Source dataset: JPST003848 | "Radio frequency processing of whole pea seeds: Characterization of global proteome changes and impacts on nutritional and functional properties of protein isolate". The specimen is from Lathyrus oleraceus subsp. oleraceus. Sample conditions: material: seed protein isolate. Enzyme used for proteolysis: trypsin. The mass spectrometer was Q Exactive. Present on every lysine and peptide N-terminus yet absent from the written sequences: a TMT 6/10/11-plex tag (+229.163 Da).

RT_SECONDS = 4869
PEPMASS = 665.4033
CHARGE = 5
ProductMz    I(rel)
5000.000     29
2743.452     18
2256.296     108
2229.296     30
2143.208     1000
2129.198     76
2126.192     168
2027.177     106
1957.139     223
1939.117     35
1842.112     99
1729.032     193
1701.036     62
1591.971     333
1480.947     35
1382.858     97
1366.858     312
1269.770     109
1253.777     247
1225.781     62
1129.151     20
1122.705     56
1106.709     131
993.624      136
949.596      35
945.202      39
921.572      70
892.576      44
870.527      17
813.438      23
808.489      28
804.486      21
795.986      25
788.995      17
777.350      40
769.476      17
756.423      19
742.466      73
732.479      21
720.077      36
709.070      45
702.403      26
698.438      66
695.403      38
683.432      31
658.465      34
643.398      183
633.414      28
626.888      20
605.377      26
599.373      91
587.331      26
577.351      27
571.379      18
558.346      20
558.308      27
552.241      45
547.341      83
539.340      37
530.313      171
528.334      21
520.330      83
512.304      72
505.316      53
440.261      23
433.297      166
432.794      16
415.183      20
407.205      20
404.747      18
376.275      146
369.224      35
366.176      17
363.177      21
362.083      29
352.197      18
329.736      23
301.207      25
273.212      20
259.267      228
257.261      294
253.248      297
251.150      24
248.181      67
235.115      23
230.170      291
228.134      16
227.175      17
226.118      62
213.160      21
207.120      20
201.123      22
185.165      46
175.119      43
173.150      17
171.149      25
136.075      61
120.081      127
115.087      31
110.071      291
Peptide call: AKPHTIFLPQHIDADLILVVLN(-nh3)GK
Estimated probability: 75%
Precursor neutral mass: 3321.980 Da
Peak assignments: y(1) (376.28), y(2) (433.30), y(3) (530.31), y(4) (643.40), y(5) (742.47), b(1) (301.21), b(2) (658.47), b(2) 2+ (329.74), b(4) (892.58), b(5) (993.62), b(6) (1106.71), b(7) (1253.78), b(8) (1366.86), b(10) (1591.97), b(11) (1729.03), b(12) (1842.11), b(13) (1957.14), b(15) (2143.21), b(16) (2256.30), y(3)-H2O (512.30), b(13)-H2O (1939.12), b(15)-NH3 (2126.19), a(1) (273.21), a(7) (1225.78), a(11) (1701.04), internal LV-CO (185.17), internal LV (213.16), internal PQ (226.12), internal LI (227.18), internal HI (251.15), internal HTI (352.20), internal PQH (363.18), internal HID (366.18), internal IDAD (415.18), imm H (110.07), imm F (120.08), tag ion (230.17)